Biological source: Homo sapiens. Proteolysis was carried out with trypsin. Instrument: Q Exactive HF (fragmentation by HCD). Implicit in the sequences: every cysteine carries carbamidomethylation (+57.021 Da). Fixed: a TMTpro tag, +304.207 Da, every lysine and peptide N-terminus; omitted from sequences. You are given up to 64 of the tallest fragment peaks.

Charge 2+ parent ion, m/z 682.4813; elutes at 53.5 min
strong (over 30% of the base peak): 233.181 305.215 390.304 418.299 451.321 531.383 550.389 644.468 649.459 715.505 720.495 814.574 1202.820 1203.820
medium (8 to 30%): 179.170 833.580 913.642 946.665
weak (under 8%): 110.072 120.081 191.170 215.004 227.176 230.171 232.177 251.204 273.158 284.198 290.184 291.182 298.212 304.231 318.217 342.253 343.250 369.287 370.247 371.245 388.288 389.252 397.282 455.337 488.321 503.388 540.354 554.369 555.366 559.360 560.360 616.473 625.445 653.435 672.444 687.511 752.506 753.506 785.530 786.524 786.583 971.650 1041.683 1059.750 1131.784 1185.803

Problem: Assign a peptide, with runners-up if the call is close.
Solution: LLLAVVK
Assignment confidence: almost certain

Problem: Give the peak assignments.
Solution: 418.299 [b1], 531.383 [b2], 715.505 [b4], 451.321 [y1], 644.468 [b3], 550.389 [y2], 814.574 [b5], 305.215 [cleaved tag], 720.495 [y4], 390.304 [a1], 649.459 [y3], 833.580 [y5], 946.665 [y6], 913.642 [b6], 503.388 [a2], 616.473 [a3], 298.212 [internal LLA], 397.282 [internal LLAV], 687.511 [a4], 786.583 [a5], 227.176 [internal LL], 284.198 [internal LAV]

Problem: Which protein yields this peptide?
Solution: Annexin A5 (ANXA5, P08758), residues 236 to 242.

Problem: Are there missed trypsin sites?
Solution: No, none.

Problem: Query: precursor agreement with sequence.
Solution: The computed m/z is 682.4803; the error is therefore +1.5 ppm.